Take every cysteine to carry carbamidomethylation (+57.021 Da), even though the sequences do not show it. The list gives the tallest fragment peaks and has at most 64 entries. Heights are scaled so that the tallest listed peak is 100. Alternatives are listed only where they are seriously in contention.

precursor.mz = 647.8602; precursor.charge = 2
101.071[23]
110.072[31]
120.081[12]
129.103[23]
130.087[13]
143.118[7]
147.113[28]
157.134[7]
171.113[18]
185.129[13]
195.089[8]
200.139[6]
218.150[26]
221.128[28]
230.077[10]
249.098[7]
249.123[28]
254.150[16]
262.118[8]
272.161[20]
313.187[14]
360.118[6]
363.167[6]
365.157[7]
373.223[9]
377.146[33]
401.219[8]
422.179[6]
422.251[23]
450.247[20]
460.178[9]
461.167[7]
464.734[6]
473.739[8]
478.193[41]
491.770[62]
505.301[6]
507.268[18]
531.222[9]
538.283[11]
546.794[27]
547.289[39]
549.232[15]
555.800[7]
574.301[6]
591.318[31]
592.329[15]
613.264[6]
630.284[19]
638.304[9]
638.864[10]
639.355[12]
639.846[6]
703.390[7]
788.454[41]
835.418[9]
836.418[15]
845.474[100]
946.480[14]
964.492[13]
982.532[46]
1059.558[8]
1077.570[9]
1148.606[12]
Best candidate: IAQHGPVSSSLAK
Confidence: very strong
Mods: none
Molecular formula: C56H95N17O18
Intensity explained: 66%
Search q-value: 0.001
From protein: Peptidase, M16 family (PBR_0432, D8DUF2)
Protein positions: 857-869
Observed mass: 1293.706 Da
Order not fixed by the main ion series: P6-V7
Peak identities: {"imm(Q)": 101.071, "imm(H)": 110.072, "y1-H2O": 129.103, "y1-NH3": 130.087, "y1": 147.113, "a2": 157.134, "b2": 185.129, "internal-HG": 195.089, "y2-H2O": 200.139, "y2": 218.150, "internal-GPV": 254.150, "internal-SLA": 272.161, "b3": 313.187, "a4": 422.251, "b4": 450.247, "b10-H2O(2+)": 473.739, "y10(2+)": 491.770, "y5": 505.301, "b5": 507.268, "y11-H2O(2+)": 546.794, "y11-NH3(2+)": 547.289, "y11(2+)": 555.800, "y12(2+)": 591.318, "y6": 592.329, "b7": 703.390, "y8": 788.454, "y9": 845.474, "b10-H2O": 946.480, "b10": 964.492, "y10": 982.532, "b11-H2O": 1059.558, "b11": 1077.570, "b12": 1148.606}

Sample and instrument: The specimen is from Segatella baroniae B14. The sample: strain: B14; material: cells; medium: M2-B. The digesting enzyme was trypsin. Note that the data were acquired on Q Exactive HF with HCD fragmentation.